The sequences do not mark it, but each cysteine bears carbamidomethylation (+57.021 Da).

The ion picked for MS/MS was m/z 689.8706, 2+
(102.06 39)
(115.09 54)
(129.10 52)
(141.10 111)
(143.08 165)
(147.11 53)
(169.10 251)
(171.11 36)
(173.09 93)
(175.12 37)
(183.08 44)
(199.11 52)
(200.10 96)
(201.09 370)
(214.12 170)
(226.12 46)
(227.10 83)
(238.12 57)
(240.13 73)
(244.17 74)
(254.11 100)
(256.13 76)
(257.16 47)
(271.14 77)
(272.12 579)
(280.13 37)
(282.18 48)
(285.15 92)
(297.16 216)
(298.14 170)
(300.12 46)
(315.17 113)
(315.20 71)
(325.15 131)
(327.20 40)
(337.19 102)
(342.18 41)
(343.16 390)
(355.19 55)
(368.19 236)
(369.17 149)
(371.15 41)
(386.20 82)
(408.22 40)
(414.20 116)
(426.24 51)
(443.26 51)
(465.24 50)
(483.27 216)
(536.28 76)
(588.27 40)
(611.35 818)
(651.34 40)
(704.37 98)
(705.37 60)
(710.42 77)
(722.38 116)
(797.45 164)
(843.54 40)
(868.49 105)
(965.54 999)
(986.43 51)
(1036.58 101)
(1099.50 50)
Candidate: AQ[+0.9840]AAAPASVPAQAPK
Estimated probability: 98%
Modified residues: deamidation on Q2 | Theoretical neutral mass: 1377.7252 Da | Mass error: +1.0 ppm | Bond coverage: 12 of 14 | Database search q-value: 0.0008 | Species: Homo sapiens | Measured neutral mass: 1377.727 Da
Explained peaks:
965.54  y10
611.35  y6
272.12  b3
343.16  b4
201.09  b2
169.10  int(AP)
368.19  int(PAQA)
297.16  int(PAQ)
483.27  y10 2+
214.12  int(AAA)
143.08  int(AA)
797.45  y8
325.15  b4-H2O
414.20  b5
315.17  a4
141.10  int(AP-CO)
868.49  y9
1036.58  y11
254.11  b3-H2O
200.10  int(AQ)
173.09  a2
386.20  a5
271.14  int(AQA)
710.42  y7
256.13  int(PAS)
244.17  y2
240.13  int(AAP)
315.20  y3
238.12  int(PAS-H2O)
355.19  int(PASV)
115.09  int(AA-CO)
147.11  y1
129.10  y1-H2O
426.24  y4-NH3
443.26  y4
465.24  int(PAQAP)
183.08  b2-H2O

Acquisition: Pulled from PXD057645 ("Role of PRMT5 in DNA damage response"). Organism(s): Homo sapiens. The digestion used trypsin. The peptide ions were fragmented by HCD; the mass spectrometer was Orbitrap Exploris 240.